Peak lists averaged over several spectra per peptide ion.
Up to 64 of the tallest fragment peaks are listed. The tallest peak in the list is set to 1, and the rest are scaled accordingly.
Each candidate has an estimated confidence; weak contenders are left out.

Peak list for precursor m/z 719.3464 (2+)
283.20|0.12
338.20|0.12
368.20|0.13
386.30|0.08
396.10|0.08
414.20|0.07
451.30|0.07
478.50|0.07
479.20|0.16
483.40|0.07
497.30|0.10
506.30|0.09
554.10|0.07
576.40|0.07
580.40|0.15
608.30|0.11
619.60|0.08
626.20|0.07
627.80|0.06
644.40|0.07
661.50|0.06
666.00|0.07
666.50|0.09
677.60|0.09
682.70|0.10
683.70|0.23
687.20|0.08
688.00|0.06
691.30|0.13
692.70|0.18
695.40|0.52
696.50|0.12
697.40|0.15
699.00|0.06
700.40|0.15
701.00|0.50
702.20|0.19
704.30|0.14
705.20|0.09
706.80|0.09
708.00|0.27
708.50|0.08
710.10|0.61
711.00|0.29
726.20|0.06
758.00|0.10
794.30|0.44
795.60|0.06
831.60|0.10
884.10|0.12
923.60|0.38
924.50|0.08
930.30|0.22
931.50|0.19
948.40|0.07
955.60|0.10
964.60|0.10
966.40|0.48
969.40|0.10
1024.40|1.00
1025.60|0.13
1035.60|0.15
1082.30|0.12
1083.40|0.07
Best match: EGNITEVDELYR
Confidence: 99%
Formula: C61H96N16O24
Bonds covered: 7 of 11
Peak assignments:
283.20|0.12 [b3-H2O]
338.20|0.12 [y2]
368.20|0.13 [?]
386.30|0.08 [a4]
396.10|0.08 [b4-H2O]
414.20|0.07 [b4]
451.30|0.07 [y3]
478.50|0.07 [?]
479.20|0.16 [?]
483.40|0.07 [?]
497.30|0.10 [b5-H2O]
506.30|0.09 [?]
554.10|0.07 [?]
576.40|0.07 [?]
580.40|0.15 [y4]
608.30|0.11 [?]
619.60|0.08 [?]
626.20|0.07 [?]
627.80|0.06 [?]
644.40|0.07 [b6]
661.50|0.06 [?]
666.00|0.07 [?]
666.50|0.09 [?]
677.60|0.09 [?]
682.70|0.10 [?]
683.70|0.23 [?]
687.20|0.08 [?]
688.00|0.06 [?]
691.30|0.13 [?]
692.70|0.18 [?]
695.40|0.52 [y5]
696.50|0.12 [y5 13C]
697.40|0.15 [?]
699.00|0.06 [?]
700.40|0.15 [?]
701.00|0.50 [?]
702.20|0.19 [?]
704.30|0.14 [?]
705.20|0.09 [?]
706.80|0.09 [?]
708.00|0.27 [?]
708.50|0.08 [?]
710.10|0.61 [precursor-H2O++]
711.00|0.29 [?]
726.20|0.06 [?]
758.00|0.10 [?]
794.30|0.44 [y6]
795.60|0.06 [?]
831.60|0.10 [?]
884.10|0.12 [?]
923.60|0.38 [y7]
924.50|0.08 [y7 13C]
930.30|0.22 [?]
931.50|0.19 [?]
948.40|0.07 [?]
955.60|0.10 [?]
964.60|0.10 [?]
966.40|0.48 [?]
969.40|0.10 [b9-H2O]
1024.40|1.00 [y8]
1025.60|0.13 [y8 13C]
1035.60|0.15 [?]
1082.30|0.12 [?]
1083.40|0.07 [?]

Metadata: Derived from Schizosaccharomyces pombe. Which fragmentation method? CID. Fragments were measured at unit resolution, so match them within 0.5 m/z.